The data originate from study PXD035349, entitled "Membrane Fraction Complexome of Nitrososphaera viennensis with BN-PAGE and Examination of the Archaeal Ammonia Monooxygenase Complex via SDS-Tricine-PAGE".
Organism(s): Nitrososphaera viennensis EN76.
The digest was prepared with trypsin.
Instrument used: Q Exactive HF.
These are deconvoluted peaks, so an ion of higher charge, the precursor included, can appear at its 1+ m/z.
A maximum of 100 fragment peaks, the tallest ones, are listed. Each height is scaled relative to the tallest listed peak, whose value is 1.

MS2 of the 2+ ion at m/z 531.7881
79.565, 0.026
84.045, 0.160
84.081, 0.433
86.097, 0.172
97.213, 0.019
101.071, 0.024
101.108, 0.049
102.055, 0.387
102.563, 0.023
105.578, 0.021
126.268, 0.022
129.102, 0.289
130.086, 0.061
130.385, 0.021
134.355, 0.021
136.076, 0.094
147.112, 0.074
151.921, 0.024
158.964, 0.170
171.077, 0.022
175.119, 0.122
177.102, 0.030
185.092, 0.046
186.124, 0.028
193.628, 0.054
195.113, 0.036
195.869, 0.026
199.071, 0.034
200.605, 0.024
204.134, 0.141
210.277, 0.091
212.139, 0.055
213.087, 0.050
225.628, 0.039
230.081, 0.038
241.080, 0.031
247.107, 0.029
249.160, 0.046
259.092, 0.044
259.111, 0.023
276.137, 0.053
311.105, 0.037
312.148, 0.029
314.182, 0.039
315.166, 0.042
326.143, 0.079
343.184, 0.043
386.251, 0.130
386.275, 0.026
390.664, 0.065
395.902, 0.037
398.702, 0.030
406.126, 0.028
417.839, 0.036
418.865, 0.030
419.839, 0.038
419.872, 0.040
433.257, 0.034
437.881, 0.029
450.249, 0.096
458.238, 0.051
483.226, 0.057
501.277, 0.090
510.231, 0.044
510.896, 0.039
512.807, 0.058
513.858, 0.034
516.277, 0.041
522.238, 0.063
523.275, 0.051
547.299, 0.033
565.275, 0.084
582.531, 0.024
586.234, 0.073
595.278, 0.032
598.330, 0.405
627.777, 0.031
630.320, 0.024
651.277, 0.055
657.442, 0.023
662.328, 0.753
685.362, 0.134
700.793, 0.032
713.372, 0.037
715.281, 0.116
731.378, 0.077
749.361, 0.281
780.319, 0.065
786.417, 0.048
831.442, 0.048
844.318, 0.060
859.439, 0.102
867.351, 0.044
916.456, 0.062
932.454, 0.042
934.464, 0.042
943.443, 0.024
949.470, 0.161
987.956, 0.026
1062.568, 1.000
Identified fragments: 147.11 is y1, 204.13 is y2, 516.28 is y5, 630.32 is y6, 786.42 is y7, 949.47 is y8, 433.26 is b3, 547.30 is b4, 731.38 is b6, 859.44 is b7, 916.46 is b8, 129.10 is y1-H2O, 130.09 is y1-NH3, 186.12 is y2-H2O, 314.18 is y3-H2O, 315.17 is y3-NH3, 932.45 is y8-NH3, 713.37 is b6-H2O, 249.16 is a2, 831.44 is a7, 523.28 is parent-NH3²⁺, 1062.57 is parent, 84.05 is immonium Q-NH3, 84.08 is immonium K-NH3, 86.10 is immonium L/I, 101.07 is immonium Q, 101.11 is immonium K, 136.08 is immonium Y
Interpretation: IYRNPSQGK
Probability: 0.99
Mods: none
Formula: C46H75N15O14
Share of listed intensity explained: 40%